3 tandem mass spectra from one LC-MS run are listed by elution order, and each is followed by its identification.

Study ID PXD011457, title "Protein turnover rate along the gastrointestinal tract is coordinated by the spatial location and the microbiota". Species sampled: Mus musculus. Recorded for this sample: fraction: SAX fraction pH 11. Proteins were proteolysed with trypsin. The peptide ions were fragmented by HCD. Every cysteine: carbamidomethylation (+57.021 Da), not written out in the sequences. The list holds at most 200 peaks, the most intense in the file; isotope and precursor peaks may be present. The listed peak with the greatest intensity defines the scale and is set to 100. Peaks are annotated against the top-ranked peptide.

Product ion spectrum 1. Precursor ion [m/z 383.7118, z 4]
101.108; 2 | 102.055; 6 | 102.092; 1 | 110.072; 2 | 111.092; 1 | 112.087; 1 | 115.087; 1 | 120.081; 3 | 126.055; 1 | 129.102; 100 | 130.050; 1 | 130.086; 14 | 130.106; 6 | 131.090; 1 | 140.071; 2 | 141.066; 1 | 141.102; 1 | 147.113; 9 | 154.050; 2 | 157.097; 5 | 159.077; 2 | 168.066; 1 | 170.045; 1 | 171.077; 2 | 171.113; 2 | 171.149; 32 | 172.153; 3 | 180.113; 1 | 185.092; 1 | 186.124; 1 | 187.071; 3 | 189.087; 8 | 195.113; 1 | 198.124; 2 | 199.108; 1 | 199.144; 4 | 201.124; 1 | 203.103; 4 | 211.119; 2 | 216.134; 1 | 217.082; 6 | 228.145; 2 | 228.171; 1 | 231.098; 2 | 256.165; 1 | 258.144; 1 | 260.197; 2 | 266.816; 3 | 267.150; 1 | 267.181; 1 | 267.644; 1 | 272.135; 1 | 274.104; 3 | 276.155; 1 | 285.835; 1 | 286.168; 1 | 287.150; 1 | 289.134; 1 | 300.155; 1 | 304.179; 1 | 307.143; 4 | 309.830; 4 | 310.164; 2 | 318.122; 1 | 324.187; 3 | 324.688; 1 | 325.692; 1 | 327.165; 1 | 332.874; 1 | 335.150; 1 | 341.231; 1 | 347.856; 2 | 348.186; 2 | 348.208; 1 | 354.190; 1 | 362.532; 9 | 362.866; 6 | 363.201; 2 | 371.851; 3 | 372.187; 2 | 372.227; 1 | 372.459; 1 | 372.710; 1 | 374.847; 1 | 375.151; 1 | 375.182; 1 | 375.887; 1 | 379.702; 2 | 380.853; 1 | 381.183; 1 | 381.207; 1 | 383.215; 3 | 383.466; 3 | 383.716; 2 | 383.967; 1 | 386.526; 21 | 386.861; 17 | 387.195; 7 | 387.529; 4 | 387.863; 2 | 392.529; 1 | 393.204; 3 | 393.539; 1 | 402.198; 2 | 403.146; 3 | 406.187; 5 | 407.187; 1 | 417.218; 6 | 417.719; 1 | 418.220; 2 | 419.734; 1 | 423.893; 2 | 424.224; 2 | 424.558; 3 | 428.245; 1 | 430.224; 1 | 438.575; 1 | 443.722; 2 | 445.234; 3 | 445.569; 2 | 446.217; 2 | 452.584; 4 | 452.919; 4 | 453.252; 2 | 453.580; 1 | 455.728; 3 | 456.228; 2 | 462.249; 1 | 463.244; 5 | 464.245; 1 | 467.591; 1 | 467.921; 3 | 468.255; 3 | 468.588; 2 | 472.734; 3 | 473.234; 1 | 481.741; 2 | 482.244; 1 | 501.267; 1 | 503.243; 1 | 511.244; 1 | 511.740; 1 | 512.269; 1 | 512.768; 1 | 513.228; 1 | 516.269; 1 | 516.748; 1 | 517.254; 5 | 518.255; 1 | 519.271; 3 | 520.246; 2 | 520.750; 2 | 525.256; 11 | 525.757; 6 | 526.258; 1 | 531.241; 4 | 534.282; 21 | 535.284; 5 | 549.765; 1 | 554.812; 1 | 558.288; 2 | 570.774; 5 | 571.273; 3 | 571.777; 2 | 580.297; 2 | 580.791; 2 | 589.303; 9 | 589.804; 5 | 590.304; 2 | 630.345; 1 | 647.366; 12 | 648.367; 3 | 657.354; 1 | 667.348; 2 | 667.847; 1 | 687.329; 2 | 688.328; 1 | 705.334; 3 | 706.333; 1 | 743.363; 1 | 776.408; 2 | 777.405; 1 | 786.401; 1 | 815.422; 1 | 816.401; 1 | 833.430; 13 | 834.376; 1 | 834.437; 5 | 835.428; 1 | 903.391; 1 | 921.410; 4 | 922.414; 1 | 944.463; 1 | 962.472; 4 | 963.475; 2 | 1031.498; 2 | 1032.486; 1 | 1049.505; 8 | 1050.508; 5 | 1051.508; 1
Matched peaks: 147.11 (y1 +K); 307.14 (y2 +C); 463.24 (y3 +R); 534.28 (y4 +A); 267.64 (y4^2+); 647.37 (y5 +I); 324.19 (y5^2+); 776.41 (y6 +E); 833.43 (y7 +G); 417.22 (y7^2+); 962.47 (y8 +E); 481.74 (y8^2+); 1049.51 (y9 +S); 525.26 (y9^2+); 589.30 (y10^2+ +K); 393.20 (y10^3+); 667.35 (y12^2+ +GV); 445.23 (y12^3+); 199.14 (b2 +VV); 256.17 (b3 +G); 129.10 (y1-H2O); 130.09 (y1-NH3); 289.13 (y2-H2O); 446.22 (y3-NH3); 516.27 (y4-H2O); 517.25 (y4-NH3); 630.35 (y5-NH3); 379.70 (y6-H2O^2+); 815.42 (y7-H2O); 816.40 (y7-NH3); 944.46 (y8-H2O); 472.73 (y8-H2O^2+); 1031.50 (y9-H2O); 1032.49 (y9-NH3); 516.75 (y9-NH3^2+); 580.30 (y10-H2O^2+); 580.79 (y10-NH3^2+); 171.15 (a2); 228.17 (a3); 274.10 (internal SEG); 300.16 (internal GEI); 341.23 (internal IAR); 372.23 (internal GVKS); 402.20 (internal KSEG); 403.15 (internal SEGE); 101.11 (Imm-K); 102.06 (Imm-E); 112.09 (Imm-R-NH3); 130.11 (y1-H2O M+1); 131.09 (y1-NH3 M+1); 172.15 (a2 M+1); 324.69 (y5^2+ M+1); 393.54 (y10^3+ M+1); 417.72 (y7^2+ M+1); 445.57 (y12^3+ M+1); 464.25 (y3 M+1); 473.23 (y8-H2O^2+ M+1); 482.24 (y8^2+ M+1); 518.26 (y4-NH3 M+1); 525.76 (y9^2+ M+1); 526.26 (y9^2+ M+2); 535.28 (y4 M+1); 589.80 (y10^2+ M+1); 590.30 (y10^2+ M+2); 648.37 (y5 M+1); 667.85 (y12^2+ M+1); 777.41 (y6 M+1); 834.44 (y7 M+1); 963.48 (y8 M+1); 1050.51 (y9 M+1); 1051.51 (y9 M+2)
Suggested sequence: VVGVKSEGEIARCK (0.99)

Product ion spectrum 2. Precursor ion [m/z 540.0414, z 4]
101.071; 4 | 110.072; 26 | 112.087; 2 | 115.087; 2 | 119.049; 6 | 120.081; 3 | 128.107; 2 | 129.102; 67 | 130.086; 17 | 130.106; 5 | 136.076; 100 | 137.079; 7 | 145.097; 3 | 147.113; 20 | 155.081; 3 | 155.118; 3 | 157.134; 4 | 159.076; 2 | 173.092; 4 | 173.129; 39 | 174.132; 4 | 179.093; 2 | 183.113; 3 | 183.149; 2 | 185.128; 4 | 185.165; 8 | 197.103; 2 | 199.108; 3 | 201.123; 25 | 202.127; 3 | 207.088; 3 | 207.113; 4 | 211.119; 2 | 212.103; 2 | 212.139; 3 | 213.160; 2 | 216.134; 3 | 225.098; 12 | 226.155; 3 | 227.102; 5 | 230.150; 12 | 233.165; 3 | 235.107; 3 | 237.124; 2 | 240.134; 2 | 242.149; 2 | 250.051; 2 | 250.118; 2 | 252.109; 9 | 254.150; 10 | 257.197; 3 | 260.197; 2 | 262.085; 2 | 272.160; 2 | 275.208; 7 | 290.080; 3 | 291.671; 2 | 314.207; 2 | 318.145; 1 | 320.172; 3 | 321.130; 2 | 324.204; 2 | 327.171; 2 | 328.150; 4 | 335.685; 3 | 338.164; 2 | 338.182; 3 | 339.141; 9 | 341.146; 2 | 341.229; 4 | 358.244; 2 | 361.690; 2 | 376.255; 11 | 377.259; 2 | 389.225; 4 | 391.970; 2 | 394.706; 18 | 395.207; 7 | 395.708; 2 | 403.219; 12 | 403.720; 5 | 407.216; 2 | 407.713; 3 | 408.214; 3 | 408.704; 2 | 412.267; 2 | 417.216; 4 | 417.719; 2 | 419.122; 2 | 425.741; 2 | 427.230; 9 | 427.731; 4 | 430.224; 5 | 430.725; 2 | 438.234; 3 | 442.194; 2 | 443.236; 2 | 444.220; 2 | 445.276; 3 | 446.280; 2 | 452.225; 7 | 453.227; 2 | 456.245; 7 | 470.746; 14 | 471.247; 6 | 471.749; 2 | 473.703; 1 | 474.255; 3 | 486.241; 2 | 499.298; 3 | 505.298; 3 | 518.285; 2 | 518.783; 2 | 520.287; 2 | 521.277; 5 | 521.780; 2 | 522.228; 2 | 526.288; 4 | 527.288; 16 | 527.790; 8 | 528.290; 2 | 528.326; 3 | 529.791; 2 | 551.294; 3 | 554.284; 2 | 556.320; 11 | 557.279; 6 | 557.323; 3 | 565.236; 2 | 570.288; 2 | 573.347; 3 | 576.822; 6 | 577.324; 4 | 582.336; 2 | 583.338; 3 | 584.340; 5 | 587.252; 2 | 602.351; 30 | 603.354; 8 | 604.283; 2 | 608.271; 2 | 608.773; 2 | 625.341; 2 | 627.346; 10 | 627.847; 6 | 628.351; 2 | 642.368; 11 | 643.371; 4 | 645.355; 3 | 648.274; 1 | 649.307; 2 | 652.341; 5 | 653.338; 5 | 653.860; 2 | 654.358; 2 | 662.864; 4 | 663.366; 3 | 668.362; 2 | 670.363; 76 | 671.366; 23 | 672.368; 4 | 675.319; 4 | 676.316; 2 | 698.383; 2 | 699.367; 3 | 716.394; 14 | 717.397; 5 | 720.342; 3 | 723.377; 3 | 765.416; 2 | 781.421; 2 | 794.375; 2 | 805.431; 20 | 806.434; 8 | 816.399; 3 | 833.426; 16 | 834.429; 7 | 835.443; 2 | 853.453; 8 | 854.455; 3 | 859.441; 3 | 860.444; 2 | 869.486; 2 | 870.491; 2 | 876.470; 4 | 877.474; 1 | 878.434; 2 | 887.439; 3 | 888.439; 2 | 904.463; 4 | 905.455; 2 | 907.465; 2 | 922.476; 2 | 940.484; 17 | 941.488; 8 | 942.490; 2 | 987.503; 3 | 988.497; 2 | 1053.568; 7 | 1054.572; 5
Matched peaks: 147.11 (y1 +K); 275.21 (y2 +K); 376.26 (y3 +T); 505.30 (y4 +E); 602.35 (y5 +P); 716.39 (y6 +N); 853.45 (y7 +H); 427.23 (y7^2+); 940.48 (y8 +S); 470.75 (y8^2+); 1053.57 (y9 +I); 527.29 (y9^2+); 576.82 (y10^2+ +V); 627.35 (y11^2+ +T); 662.86 (y12^2+ +A); 185.13 (b2 +LA); 341.23 (b3 +R); 412.27 (b4 +A); 499.30 (b5 +S); 556.32 (b6 +G); 670.36 (b7 +N); 335.69 (b7^2+); 833.43 (b8 +Y); 417.22 (b8^2+); 904.46 (b9 +A); 129.10 (y1-H2O); 130.09 (y1-NH3); 257.20 (y2-H2O); 358.24 (y3-H2O); 584.34 (y5-H2O); 698.38 (y6-H2O); 699.37 (y6-NH3); 835.44 (y7-H2O); 922.48 (y8-H2O); 518.29 (y9-H2O^2+); 653.86 (y12-H2O^2+); 324.20 (b3-NH3); 653.34 (b7-NH3); 327.17 (b7-NH3^2+); 816.40 (b8-NH3); 408.70 (b8-NH3^2+); 887.44 (b9-NH3); 444.22 (b9-NH3^2+); 987.50 (b10-H2O); 157.13 (a2); 528.33 (a6); 642.37 (a7); 805.43 (a8); 876.47 (a9); 145.10 (internal AT-CO); 155.08 (internal AT-H2O); 159.08 (internal AS); 173.09 (internal AT); 173.13 (internal TV-CO); 183.11 (internal TV-H2O); 185.17 (internal VI-CO); 197.10 (internal SH-CO); 199.11 (internal PE-CO); 201.12 (internal TV); 207.09 (internal SH-H2O); 207.11 (internal YA-CO); 212.10 (internal NP); 212.14 (internal TK-H2O); 213.16 (internal VI); 225.10 (internal SH); 227.10 (internal PE); 230.15 (internal TK); 235.11 (internal YA); 252.11 (internal HN); 254.15 (internal ATV-H2O); 272.16 (internal ATV); 314.21 (internal TVI); 320.17 (internal ISH-H2O); 321.13 (internal SHN-H2O); 328.15 (internal PET); 338.18 (internal ISH); 339.14 (internal SHN); 341.15 (internal NPE); 442.19 (internal NPET); 452.23 (internal ISHN); 456.25 (internal PETK); 110.07 (Imm-H); 112.09 (Imm-R-NH3); 136.08 (Imm-Y); 130.11 (y1-H2O M+1); 137.08 (Imm-Y M+1); 174.13 (internal TV-CO M+1); 202.13 (internal TV M+1); 377.26 (y3 M+1); 417.72 (b8^2+ M+1); 427.73 (y7^2+ M+1); 453.23 (internal ISHN M+1); 471.25 (y8^2+ M+1); 471.75 (y8^2+ M+2); 518.78 (y9-H2O^2+ M+1); 527.79 (y9^2+ M+1); 528.29 (y9^2+ M+2); 557.32 (b6 M+1); 577.32 (y10^2+ M+1); 603.35 (y5 M+1); 627.85 (y11^2+ M+1); 628.35 (y11^2+ M+2); 643.37 (a7 M+1); 654.36 (y12-H2O^2+ M+1); 663.37 (y12^2+ M+1); 671.37 (b7 M+1); 672.37 (b7 M+2); 717.40 (y6 M+1); 806.43 (a8 M+1); 834.43 (b8 M+1); 854.46 (y7 M+1); 877.47 (a9 M+1); 888.44 (b9-NH3 M+1); 941.49 (y8 M+1); 942.49 (y8 M+2); 1054.57 (y9 M+1)
Suggested sequence: LARASGNYATVISHNPETKK (0.99)

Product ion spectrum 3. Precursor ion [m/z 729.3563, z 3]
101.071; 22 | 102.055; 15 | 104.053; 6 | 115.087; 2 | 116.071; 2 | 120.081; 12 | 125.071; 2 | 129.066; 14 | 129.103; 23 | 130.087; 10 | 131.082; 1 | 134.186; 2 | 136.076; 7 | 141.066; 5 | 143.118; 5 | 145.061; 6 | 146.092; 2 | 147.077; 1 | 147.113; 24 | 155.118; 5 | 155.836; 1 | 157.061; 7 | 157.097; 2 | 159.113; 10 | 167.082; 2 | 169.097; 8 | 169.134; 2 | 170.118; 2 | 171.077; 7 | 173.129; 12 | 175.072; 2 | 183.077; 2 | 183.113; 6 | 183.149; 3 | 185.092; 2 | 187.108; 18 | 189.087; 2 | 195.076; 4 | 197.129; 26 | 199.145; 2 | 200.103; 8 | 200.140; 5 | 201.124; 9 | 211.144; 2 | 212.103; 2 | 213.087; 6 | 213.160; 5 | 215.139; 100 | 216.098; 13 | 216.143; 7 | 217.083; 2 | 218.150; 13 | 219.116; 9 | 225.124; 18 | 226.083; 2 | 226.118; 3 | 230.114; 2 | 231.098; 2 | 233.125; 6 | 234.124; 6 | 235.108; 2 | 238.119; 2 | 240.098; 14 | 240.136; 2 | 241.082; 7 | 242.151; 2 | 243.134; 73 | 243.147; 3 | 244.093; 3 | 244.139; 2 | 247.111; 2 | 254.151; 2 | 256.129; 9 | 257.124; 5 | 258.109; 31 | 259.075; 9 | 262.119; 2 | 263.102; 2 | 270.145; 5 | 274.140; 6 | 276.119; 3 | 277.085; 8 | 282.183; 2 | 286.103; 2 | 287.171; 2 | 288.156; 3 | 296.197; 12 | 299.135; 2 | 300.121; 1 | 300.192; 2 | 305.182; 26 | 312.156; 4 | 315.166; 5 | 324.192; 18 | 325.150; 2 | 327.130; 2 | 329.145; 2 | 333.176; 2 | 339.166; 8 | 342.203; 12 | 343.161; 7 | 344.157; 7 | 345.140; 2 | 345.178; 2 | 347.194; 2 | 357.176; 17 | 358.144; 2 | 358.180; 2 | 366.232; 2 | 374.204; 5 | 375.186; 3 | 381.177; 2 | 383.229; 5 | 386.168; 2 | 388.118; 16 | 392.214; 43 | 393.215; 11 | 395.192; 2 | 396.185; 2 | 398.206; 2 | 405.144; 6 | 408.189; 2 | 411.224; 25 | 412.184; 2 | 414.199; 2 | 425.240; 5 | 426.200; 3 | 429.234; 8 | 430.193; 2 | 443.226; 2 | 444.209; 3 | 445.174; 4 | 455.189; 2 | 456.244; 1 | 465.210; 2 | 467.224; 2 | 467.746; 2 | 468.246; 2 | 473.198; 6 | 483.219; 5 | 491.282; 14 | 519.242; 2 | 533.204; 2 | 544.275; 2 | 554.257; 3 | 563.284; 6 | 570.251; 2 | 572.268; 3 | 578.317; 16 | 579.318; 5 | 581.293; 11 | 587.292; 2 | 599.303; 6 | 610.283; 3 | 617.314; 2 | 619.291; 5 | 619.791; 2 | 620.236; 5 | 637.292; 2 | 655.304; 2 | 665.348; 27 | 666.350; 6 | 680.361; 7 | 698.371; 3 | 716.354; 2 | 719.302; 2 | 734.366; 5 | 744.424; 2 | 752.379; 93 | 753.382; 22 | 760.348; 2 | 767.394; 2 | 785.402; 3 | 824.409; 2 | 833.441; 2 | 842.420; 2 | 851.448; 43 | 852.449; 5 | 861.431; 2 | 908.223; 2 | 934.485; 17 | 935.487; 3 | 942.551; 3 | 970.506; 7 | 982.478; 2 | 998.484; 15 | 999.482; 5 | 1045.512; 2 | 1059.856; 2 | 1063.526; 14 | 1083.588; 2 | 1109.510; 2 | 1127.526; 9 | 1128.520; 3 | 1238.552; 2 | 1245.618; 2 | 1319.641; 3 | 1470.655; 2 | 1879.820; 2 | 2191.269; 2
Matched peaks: 147.11 (y1 +K); 218.15 (y2 +A); 305.18 (y3 +S); 392.21 (y4 +S); 491.28 (y5 +V); 578.32 (y6 +S); 665.35 (y7 +S); 333.18 (y7^2+); 752.38 (y8 +S); 851.45 (y9 +V); 998.48 (y10 +M[Oxidation]); 1127.53 (y11 +E); 243.13 (b2 +EL); 342.20 (b3 +V); 429.23 (b4 +S); 617.31 (b6 +ST); 129.10 (y1-H2O); 130.09 (y1-NH3); 200.14 (y2-H2O); 201.12 (y2-NH3); 287.17 (y3-H2O); 288.16 (y3-NH3); 374.20 (y4-H2O); 375.19 (y4-NH3); 734.37 (y8-H2O); 833.44 (y9-H2O); 934.49 (y10-CH4SO); 1063.53 (y11-CH4SO); 1109.51 (y11-H2O); 1238.55 (y12-NH3); 619.29 (y12-H2O^2+); 655.30 (y13-NH3^2+); 1319.64 (y14-CH4SO); 225.12 (b2-H2O); 324.19 (b3-H2O); 411.22 (b4-H2O); 599.30 (b6-H2O); 698.37 (b7-H2O); 785.40 (b8-H2O); 842.42 (b9-H2O); 102.06 (a1); 215.14 (a2); 129.07 (internal GA); 145.06 (internal SG); 147.08 (internal SS-CO); 157.06 (internal SS-H2O); 159.11 (internal VS-CO); 169.10 (internal VS-H2O); 171.08 (internal ST-H2O); 175.07 (internal SS); 187.11 (internal VS); 189.09 (internal ST); 200.10 (internal AQ); 213.16 (internal LV); 216.10 (internal SGA); 219.12 (internal M[Oxidation]V-CO); 230.11 (internal QE-CO); 240.10 (internal QE-H2O); 247.11 (internal M[Oxidation]V); 256.13 (internal VSS-H2O); 257.12 (internal GAQ); 258.11 (internal QE); 259.08 (internal EM[Oxidation]-H2O); 274.14 (internal VSS); 276.12 (internal SST); 277.09 (internal EM[Oxidation]); 282.18 (internal LVS-H2O); 300.19 (internal LVS); 315.17 (internal VSGA); 329.15 (internal AQE); 344.16 (internal SGAQ); 345.18 (internal TVSG); 386.17 (internal GAQE); 405.14 (internal QEM[Oxidation]); 101.07 (Imm-Q); 104.05 (Imm-M); 216.14 (a2 M+1); 244.14 (b2 M+1); 393.22 (y4 M+1); 579.32 (y6 M+1); 619.79 (y12-H2O^2+ M+1); 666.35 (y7 M+1); 753.38 (y8 M+1); 852.45 (y9 M+1); 935.49 (y10-CH4SO M+1); 999.48 (y10 M+1); 1128.52 (y11 M+1)
Suggested sequence: ELVSSTVSGAQEM[Oxidation]VSSSVSSAK (0.99)